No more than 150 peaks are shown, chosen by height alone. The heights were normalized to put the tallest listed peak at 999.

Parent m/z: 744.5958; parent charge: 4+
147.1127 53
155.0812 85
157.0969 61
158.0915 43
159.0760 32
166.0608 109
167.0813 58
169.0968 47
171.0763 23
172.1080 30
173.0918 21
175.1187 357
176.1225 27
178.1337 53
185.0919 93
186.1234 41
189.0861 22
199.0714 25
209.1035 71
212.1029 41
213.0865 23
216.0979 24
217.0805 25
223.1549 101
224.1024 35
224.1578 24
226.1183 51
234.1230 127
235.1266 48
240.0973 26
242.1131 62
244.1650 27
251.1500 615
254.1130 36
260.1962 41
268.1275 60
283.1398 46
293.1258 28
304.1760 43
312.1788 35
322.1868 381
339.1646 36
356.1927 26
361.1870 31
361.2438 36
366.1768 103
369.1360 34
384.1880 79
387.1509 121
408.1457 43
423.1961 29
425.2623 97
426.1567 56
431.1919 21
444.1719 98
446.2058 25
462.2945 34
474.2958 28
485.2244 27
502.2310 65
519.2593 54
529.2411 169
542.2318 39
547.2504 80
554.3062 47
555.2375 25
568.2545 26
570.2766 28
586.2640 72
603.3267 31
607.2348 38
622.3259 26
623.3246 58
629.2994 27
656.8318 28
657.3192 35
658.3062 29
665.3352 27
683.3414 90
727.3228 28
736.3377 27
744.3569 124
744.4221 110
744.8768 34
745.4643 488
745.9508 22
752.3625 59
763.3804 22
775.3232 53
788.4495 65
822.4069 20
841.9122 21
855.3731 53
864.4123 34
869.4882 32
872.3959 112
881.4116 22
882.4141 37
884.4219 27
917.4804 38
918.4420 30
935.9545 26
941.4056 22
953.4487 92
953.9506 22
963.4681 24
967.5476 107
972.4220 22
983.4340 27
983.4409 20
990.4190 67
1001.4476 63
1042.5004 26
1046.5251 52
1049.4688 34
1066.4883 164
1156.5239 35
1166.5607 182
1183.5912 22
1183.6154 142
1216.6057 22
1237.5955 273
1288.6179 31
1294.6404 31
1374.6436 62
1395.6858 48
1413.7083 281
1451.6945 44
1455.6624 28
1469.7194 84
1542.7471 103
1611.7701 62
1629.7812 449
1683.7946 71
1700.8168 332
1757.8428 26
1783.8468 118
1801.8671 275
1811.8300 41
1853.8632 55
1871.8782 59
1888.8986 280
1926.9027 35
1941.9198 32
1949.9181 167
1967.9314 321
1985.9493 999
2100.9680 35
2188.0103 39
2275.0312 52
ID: TGGPAYGPSSDPSTASETESEKREELHR (firm, 99%)
Elemental formula: C122H191N37O50
Monoisotopic mass: 2974.3541 Da
Matched intensity: 57%
Backbone bonds with an ion: 22 of 27
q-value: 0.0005
Residues whose order the peaks leave open: T1-G2, P4-A5, G7-P8, S20-E21, K22-R23
Assignments: y_17 = 1985.9493 | int LH = 251.1500 | y_13 = 1629.7812 | y_1 = 175.1187 | y_14 = 1700.8168 | y_17-H2O = 1967.9314 | y_11 = 1413.7083 | y_16 = 1888.8986 | y_15 = 1801.8671 | b_6-H2O = 529.2411 | y_9 = 1183.6154 | int PSSD = 387.1509 | y_15-H2O = 1783.8468 | y_7 = 967.5476 | b_5-H2O = 366.1768 | y_12 = 1542.7471 | int LH-CO = 223.1549 | y_3 = 425.2623 | int PS = 185.0919 | y_5 = 683.3414 | int GP = 155.0812 | b_6 = 547.2504 | b_5 = 384.1880 | b_7-H2O = 586.2640 | y_14-NH3 = 1683.7946 | b_11 = 990.4190 | int GPS = 242.1131 | y_13-H2O = 1611.7701 | int PS-CO = 157.0969 | y_16-NH3 = 1871.8782 | int PS-H2O = 167.0813 | a_6 = 519.2593 | y_20 = 2275.0312 | int GPA = 226.1183 | y_11-H2O = 1395.6858 | y_4 = 554.3062 | int PA = 169.0968 | int GGPA = 283.1398 | y_1-NH3 = 158.0915 | int GGP = 212.1029 | y_19 = 2188.0103 | int GPS-H2O = 224.1024 | y_2 = 312.1788 | y_18 = 2100.9680 | b_2 = 159.0760 | y_10-H2O = 1294.6404 | y_10^2 = 656.8318 | y_5-H2O = 665.3352 | y_1 iso1 = 176.1225 | a_5 = 356.1927 | y_16-H2O^2 = 935.9545 | int SE = 217.0805 | int SE-H2O = 199.0714 | int LH-CO iso1 = 224.1578 | b_3 = 216.0979 | int ST-H2O = 171.0763 | int DP = 213.0865 | int ST = 189.0861 | int TA = 173.0918 | y_14-H2O^2 = 841.9122

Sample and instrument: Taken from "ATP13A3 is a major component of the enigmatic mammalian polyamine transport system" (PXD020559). Taxon: Cricetulus griseus. Conditions of this sample: strain: CHO cells; material: cells; extract: membrane fraction. Protease used: trypsin. Recorded on Q Exactive HF. Note that fragments of known charge are reported as if singly charged.